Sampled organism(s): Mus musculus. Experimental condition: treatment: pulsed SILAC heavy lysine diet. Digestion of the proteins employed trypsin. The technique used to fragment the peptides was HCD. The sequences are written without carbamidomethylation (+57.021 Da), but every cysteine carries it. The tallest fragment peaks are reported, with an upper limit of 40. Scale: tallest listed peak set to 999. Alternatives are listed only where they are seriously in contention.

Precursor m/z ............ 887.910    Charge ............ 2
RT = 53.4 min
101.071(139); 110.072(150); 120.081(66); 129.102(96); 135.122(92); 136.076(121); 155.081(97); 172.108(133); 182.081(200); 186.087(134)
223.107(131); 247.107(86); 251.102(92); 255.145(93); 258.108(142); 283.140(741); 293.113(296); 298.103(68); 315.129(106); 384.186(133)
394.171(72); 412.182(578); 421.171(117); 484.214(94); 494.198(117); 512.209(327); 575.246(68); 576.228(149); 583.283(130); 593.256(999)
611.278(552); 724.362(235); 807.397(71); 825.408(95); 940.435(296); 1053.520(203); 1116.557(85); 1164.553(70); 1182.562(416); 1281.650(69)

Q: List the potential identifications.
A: DATSHVLTDLEPGQEY (0.99)

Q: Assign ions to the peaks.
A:
593.26  y5
283.14  internal-PGQ
412.18  internal-EPGQ
611.28  b6
1182.56  b11
512.21  b5
940.44  b9
293.11  y2-H2O
724.36  b7
1053.52  b10
182.08  y1
110.07  imm. H
576.23  y5-NH3
258.11  internal-QE
101.07  imm. Q
186.09  internal-GQ
583.28  a6
136.08  imm. Y
421.17  y3-H2O
494.20  b5-H2O
315.13  internal-GQE
155.08  internal-PG
825.41  b8
484.21  a5
807.40  b8-H2O
575.25  y5-H2O

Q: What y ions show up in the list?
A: y1 and y5.

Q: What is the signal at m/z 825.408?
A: The signal at m/z 825.408 corresponds to b8, namely the first 8 residues (DATSHVLT), charge 1+.

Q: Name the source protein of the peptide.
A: Tenascin (Tnc, Q80YX1), residues 1034 to 1049.

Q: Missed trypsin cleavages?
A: Count: 0.